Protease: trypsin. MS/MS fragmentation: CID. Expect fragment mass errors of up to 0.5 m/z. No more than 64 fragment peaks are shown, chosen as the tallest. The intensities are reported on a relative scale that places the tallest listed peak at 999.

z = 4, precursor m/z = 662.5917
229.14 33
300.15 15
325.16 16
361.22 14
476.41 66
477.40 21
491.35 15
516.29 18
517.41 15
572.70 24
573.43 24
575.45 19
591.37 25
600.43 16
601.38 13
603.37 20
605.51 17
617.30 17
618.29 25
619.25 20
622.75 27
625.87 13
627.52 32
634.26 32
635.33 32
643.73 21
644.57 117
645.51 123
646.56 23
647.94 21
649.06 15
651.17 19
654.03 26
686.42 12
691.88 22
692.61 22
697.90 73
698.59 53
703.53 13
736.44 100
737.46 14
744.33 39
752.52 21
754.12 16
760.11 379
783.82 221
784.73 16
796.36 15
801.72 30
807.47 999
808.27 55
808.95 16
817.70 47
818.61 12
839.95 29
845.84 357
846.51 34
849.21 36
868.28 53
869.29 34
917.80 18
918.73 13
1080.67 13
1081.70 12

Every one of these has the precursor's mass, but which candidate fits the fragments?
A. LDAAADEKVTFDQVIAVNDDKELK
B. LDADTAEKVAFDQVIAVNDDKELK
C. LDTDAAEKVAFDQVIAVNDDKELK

Candidate A. b and y ions with a match: 21 for A, 17 for B and 15 for C.

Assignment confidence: 0.99
Peak annotations: {"y22^3": 807.47, "y20^3": 760.11, "y23^3": 845.84, "y21^3": 783.82, "y19^3": 736.44, "y15^2": 868.28, "y14^2": 817.70, "b2": 229.14, "b14^2": 752.52}